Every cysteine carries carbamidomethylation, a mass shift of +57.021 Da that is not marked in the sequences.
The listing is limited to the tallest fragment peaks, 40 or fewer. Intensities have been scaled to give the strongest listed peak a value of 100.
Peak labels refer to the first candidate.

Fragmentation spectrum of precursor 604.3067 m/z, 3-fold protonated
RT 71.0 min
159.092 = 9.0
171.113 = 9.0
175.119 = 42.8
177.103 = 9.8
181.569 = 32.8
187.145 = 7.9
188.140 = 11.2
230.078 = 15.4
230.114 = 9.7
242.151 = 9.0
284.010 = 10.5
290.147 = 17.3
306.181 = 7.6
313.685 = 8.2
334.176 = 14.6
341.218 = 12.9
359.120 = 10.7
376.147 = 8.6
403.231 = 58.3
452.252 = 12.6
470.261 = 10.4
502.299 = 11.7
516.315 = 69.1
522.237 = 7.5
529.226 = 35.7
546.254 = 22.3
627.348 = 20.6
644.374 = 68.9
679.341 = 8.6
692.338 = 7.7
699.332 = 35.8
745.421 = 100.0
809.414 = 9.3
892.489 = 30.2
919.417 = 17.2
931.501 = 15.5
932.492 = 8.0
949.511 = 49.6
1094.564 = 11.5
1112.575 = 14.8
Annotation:
y1 +R 175.119
y2 +D 290.147
y3 +L 403.231
y4 +L 516.315
y5 +Q 644.374
y6 +T 745.421
y7 +F 892.489
y8 +G 949.511
y9 +Y 1112.575
b2 +ND 230.078
b3 +E 359.120
b4 +K(+42.01) 529.226
b5 +K(+42.01) 699.332
b7 +YG 919.417
y5-NH3 627.348
y5-H2O 2+ 313.685
y8-H2O 931.501
y8-NH3 932.492
y9-H2O 1094.564
TQ internal 230.114
QL internal 242.151
K(+42.01)Y-CO internal 306.181
K(+42.01)Y internal 334.176
K(+42.01)K(+42.01) internal 341.218
EK(+42.01)K(+42.01)-H2O internal 452.252
EK(+42.01)K(+42.01) internal 470.261
Assignment: NDEK(+42.01)K(+42.01)YGFTQLLDR
Conf.: high, 90%
PTMs: acetylation on K4 and acetylation on K5
Chemical formula: C80H123N21O27
Source protein: tRNA (guanosine(18)-2'-O)-methyltransferase (TRM3, Q07527)
Position in protein: 1103-1116
Organism: Saccharomyces cerevisiae
Measured neutral mass: 1809.898 Da

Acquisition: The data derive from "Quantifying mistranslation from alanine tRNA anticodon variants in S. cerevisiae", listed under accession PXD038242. The sample was obtained from Saccharomyces cerevisiae. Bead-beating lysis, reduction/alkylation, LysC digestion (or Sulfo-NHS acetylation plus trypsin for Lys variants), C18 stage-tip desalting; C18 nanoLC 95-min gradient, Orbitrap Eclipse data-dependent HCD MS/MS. Experimental condition: material: cells; medium: medium lacking leucine and uracil. The enzyme used for digestion was trypsin. Spectra from Orbitrap Eclipse, fragmentation method HCD.